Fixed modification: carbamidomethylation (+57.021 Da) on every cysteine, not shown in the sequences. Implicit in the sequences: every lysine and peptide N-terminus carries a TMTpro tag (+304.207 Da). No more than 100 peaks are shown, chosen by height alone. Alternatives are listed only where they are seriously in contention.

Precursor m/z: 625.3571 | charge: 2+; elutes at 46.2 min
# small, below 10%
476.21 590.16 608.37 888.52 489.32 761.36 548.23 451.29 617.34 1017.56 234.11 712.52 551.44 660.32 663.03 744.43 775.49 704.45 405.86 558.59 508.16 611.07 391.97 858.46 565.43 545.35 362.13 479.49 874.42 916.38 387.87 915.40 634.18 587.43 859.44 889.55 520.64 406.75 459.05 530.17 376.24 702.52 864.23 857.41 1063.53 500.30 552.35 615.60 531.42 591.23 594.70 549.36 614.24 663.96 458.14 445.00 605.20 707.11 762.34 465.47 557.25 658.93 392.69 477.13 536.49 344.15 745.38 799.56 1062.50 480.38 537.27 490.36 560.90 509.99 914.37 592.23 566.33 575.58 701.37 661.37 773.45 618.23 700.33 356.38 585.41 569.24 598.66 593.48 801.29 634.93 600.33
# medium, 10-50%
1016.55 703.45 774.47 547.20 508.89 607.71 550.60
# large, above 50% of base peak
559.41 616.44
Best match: AITIANQTN
Conf.: high
PTMs: only the fixed ones
Chemical formula: C47[13C]7H93N13[15N]2O18
Share of listed intensity explained: 45%
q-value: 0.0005
Source protein: Dihydropyrimidinase-related protein 2 (DPYSL2, Q16555)
Organism: Homo sapiens
Precursor neutral mass: 1248.700 Da
Peptide ends: one end was not made by the enzyme
Order not shown by the fragments: T8-N9
Ions assigned:
- y2, 234.11
- y3, 362.13
- y4, 476.21
- y5, 547.20
- y6, 660.32
- y7, 761.36
- y8, 874.42
- b2, 489.32
- b3, 590.16
- b4, 703.45
- b5, 774.47
- b6, 888.52
- b7, 1016.55
- precursor-H2O++, 616.44
- y4 13C, 477.13
- b2 13C, 490.36
- y5 13C, 548.23
- b3 13C, 591.23
- y6 13C, 661.37
- b4 13C, 704.45
- y7 13C, 762.34
- b5 13C, 775.49
- b6 13C, 889.55
- b7 13C, 1017.56

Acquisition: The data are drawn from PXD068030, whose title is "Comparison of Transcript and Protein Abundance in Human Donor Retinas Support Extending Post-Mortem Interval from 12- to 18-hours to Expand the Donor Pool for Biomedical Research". Source species: Homo sapiens. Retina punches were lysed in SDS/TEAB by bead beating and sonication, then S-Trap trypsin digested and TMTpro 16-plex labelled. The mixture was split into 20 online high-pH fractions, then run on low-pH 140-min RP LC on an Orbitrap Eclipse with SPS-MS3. Sample details: material: retina (macular punch inferior to fovea); mixed in multiplex: post-mortem interval 12 h and 18 h, 7 donors; fraction: high pH fraction 22% acetonitrile. Protease used: trypsin. The mass spectrometer used was Orbitrap Eclipse, with CID as the fragmentation method. Fragment masses are of low resolution, good to about 0.5 m/z.